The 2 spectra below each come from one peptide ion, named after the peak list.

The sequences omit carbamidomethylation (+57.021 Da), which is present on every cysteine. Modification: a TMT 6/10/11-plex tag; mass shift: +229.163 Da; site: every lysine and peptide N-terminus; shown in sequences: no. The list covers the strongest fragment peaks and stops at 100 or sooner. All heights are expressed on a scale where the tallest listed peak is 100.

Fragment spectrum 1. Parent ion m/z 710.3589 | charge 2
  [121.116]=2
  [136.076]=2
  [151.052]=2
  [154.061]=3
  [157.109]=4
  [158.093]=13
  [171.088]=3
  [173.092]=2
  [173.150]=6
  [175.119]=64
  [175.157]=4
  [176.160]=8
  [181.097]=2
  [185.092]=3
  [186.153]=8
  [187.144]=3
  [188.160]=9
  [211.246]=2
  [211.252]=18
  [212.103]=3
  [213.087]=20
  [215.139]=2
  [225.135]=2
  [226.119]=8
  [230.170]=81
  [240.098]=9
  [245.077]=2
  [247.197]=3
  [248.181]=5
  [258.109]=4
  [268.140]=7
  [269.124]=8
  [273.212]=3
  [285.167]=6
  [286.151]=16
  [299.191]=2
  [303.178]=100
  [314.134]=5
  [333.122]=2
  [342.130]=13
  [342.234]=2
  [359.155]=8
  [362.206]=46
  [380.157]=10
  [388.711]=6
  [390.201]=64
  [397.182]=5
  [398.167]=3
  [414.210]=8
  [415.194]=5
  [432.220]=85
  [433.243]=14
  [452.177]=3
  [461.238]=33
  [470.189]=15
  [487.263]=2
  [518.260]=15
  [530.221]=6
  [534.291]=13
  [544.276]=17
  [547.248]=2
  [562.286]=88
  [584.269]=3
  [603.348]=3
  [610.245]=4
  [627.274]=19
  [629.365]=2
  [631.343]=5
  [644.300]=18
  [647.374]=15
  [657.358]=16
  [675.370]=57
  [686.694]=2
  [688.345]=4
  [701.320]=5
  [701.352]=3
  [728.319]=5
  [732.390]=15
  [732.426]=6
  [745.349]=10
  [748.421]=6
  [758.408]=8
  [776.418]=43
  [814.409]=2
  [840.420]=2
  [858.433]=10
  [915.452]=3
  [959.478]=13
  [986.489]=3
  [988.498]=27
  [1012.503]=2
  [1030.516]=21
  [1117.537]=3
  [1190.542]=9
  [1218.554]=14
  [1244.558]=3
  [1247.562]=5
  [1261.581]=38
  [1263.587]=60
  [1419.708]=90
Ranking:
1. CATITPDEQR - confident
Interpreted peaks:
y2	303.178
parent	1419.708
b3	562.286
y3	432.220
tag ion	230.170
b1	390.201
y1	175.119
b4	675.370
a1	362.206
b5	776.418
b2	461.238
b7	988.498
y9	1030.516
int. PD	213.087
y5-NH3	627.274
y5	644.300
b3-H2O	544.276
y2-NH3	286.151
b4-H2O	657.358
a4	647.374
int. PDEQ	470.189
a2	433.243
int. PDE	342.130
y1-NH3	158.093
y8	959.478
a3	534.291
y6	745.349
y7	858.433
int. EQ-H2O	240.098
b5-H2O	758.408
y3-H2O	414.210
a5	748.421
y4-NH3	530.221
y2-H2O	285.167
y3-NH3	415.194
int. TPD	314.134
y6-NH3	728.319
int. EQ	258.109
y1-H2O	157.109
b8	1117.537
parent-H2O 2+	701.352
int. TI-CO	187.144
int. PD-CO	185.092
int. TI	215.139
y7-H2O	840.420
y4	547.248
int. AT	173.092
y9-H2O	1012.503
int. DE	245.077

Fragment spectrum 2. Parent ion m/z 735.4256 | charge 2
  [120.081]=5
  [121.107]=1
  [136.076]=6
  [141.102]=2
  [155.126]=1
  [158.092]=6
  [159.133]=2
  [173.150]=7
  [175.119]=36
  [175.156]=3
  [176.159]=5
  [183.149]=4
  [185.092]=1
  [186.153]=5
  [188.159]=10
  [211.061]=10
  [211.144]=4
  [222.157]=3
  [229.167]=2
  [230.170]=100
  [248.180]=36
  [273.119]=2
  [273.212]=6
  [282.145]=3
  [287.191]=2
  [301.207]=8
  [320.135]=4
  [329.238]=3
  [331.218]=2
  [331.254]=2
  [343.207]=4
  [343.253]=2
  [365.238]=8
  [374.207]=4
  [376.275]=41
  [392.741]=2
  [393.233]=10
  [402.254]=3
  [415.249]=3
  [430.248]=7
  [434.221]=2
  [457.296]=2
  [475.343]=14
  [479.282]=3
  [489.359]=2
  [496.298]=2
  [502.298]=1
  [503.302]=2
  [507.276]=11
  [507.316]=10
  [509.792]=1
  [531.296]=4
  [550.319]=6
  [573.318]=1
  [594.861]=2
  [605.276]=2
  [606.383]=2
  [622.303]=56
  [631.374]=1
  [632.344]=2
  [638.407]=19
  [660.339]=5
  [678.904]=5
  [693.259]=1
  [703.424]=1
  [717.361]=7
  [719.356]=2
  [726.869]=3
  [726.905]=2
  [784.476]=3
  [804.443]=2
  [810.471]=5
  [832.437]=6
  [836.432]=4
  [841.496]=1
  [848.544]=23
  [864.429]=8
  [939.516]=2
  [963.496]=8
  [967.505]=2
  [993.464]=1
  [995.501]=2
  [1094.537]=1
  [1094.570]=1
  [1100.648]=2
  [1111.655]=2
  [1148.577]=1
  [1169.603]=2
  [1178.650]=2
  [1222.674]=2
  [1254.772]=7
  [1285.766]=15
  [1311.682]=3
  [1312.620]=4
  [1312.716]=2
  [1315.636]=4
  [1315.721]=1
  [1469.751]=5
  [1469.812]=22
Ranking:
1. YNDPIYVK - fairly confident
Interpreted peaks:
tag ion	230.170
b3	622.303
y1	376.275
y5	848.544
y3	638.407
y2	475.343
b2	507.276
b1	393.233
a1	365.238
immonium Y	136.076
b5	832.437
int. PIY	374.207
a2	479.282
b6	995.501
a6	967.505
a5	804.443
b4	719.356
b3-NH3	605.276
parent-NH3 2+	726.905
b7	1094.570

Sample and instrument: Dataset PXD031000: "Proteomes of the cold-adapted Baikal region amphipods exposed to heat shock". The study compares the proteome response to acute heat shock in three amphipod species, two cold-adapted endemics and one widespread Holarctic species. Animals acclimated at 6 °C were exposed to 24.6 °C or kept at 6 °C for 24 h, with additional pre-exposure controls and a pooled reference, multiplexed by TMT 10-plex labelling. For digestion, trypsin was used. Which instrument? Q Exactive. Multiply charged fragments may be listed at their singly charged m/z, since the data were charge-deconvoluted.